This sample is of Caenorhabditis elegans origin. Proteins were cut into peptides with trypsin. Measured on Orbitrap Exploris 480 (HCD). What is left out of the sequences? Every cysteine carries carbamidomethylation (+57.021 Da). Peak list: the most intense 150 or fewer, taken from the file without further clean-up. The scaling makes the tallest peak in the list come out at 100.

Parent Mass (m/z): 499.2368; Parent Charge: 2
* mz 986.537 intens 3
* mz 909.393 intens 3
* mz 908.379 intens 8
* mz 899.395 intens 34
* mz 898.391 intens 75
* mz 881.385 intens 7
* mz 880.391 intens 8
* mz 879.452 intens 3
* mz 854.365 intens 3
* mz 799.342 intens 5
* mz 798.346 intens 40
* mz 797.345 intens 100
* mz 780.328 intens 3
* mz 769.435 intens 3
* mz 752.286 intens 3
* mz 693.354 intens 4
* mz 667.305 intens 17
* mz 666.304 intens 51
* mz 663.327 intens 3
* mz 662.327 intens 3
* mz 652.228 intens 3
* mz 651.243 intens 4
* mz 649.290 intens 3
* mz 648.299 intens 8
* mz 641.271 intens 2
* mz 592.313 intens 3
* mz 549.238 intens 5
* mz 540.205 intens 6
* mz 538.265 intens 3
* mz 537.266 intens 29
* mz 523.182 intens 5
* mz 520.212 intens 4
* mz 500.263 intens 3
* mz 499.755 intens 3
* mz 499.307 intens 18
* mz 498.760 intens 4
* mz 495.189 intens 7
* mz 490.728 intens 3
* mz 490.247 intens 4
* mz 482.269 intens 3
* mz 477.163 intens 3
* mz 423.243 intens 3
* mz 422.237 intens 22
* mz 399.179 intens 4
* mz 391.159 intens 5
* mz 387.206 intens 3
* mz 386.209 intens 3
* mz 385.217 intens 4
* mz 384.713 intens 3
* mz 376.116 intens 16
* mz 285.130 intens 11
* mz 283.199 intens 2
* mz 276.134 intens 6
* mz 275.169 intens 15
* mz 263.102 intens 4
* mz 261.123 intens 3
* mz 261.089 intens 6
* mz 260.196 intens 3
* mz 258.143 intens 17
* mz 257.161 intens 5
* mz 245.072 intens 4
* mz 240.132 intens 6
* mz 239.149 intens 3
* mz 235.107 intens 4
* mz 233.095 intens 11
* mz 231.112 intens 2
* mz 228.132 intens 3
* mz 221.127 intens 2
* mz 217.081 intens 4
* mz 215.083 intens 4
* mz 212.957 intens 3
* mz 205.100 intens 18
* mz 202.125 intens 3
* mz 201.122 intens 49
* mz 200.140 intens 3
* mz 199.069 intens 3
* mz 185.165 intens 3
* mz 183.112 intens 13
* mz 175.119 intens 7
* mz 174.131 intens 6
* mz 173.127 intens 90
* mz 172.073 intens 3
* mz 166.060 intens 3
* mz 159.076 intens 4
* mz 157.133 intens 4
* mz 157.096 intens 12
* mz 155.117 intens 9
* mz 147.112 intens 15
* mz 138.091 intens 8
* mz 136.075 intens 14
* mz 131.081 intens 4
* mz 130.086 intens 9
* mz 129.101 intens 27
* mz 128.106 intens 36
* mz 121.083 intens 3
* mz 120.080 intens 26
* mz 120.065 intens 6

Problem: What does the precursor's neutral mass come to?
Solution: M = (m/z − 1.00728) × 2 = 996.459 Da.

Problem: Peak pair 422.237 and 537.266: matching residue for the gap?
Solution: The spacing of 115.029 matches aspartate (D), whose residue mass is 115.027.

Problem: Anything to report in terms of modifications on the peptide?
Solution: No modification to report.

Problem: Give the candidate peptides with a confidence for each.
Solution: VTMEDFQK
Estimated confidence: 0.99

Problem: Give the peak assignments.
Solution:
| m/z | ion |
|---|---|
| 147.112 | y_1 |
| 275.169 | y_2 |
| 422.237 | y_3 |
| 537.266 | y_4 |
| 666.304 | y_5 |
| 797.345 | y_6 |
| 399.179 | y_6²⁺ |
| 898.391 | y_7 |
| 201.122 | b_2 |
| 129.101 | y_1-H2O |
| 130.086 | y_1-NH3 |
| 257.161 | y_2-H2O |
| 258.143 | y_2-NH3 |
| 648.299 | y_5-H2O |
| 183.112 | b_2-H2O |
| 173.127 | a_2 |
| 205.100 | int(TM-CO) |
| 215.083 | int(TM-H2O) |
| 233.095 | int(TM) |
| 235.107 | int(DF-CO) |
| 261.089 | int(ME) |
| 263.102 | int(DF) |
| 276.134 | int(FQ) |
| 376.116 | int(MED) |
| 391.159 | int(DFQ) |
| 477.163 | int(TMED) |
| 523.182 | int(MEDF) |
| 120.080 | imm(F) |
| 121.083 | imm(F) 13C |
| 174.131 | a_2 13C |
| 202.125 | b_2 13C |
| 423.243 | y_3 13C |
| 538.265 | y_4 13C |
| 667.305 | y_5 13C |
| 798.346 | y_6 13C |
| 799.342 | y_6 13C2 |
| 899.395 | y_7 13C |

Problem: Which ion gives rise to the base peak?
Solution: Ion y_6 is the peak at m/z 797.345: the last 6 residues (MEDFQK), charge 1+.

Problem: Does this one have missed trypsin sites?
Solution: None.

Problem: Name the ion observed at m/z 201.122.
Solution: At m/z 201.122 the ion is b_2, which denotes the first 2 residues (VT), charge 1+.

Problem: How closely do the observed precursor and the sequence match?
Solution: Calc. m/z 499.2366, error +0.4 ppm.